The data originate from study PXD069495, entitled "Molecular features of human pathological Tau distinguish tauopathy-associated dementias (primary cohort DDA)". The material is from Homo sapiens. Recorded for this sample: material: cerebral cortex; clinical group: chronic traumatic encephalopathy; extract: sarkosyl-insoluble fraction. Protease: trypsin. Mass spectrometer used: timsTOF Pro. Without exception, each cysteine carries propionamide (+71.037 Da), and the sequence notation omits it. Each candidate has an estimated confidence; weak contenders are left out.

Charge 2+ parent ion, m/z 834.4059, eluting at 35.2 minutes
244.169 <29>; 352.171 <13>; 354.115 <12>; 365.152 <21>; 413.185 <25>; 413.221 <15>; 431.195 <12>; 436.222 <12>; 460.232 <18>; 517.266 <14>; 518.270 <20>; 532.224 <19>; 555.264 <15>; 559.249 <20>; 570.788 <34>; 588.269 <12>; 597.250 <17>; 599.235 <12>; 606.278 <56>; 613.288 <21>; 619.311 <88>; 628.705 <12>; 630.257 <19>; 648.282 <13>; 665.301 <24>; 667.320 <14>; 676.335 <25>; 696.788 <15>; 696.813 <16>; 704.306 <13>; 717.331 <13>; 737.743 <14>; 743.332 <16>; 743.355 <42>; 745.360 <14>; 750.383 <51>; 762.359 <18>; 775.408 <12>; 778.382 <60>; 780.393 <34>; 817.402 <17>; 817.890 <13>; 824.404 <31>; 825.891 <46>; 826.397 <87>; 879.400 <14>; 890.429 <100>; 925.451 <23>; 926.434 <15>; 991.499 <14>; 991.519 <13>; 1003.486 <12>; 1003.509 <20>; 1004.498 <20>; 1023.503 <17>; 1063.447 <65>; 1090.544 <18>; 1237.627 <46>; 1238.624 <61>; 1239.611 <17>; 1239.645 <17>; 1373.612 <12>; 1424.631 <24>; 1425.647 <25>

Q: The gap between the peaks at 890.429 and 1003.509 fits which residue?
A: The two peaks differ by 113.080; this matches leucine or isoleucine (L/I), residue mass 113.084.

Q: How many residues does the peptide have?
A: Residue count: 16.

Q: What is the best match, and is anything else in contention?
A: GGTTNPHIFPEGSEPK (confident)

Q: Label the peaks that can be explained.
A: y8 at 890.429; y11++ at 619.311; precursor-NH3++ 13C at 826.397; y11 13C at 1238.624; b8 at 778.382; y11 at 1237.627; precursor-NH3++ at 825.891; y7 at 743.355; y10++ at 570.788; y2 at 244.169; y12++ at 676.335; b5-H2O at 413.185; b14 at 1424.631; b7 at 665.301; b9 at 925.451; y9 at 1003.509; b10-H2O at 1004.498; y4 at 460.232; PEGSEP internal at 597.250; y5 at 517.266; y12-H2O++ at 667.320; b14-NH3++ at 704.306; b7-NH3 at 648.282; b5 at 431.195

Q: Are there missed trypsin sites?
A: No missed cleavages.

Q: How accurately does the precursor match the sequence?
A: +1.3 ppm, based on a calculated m/z of 834.4048.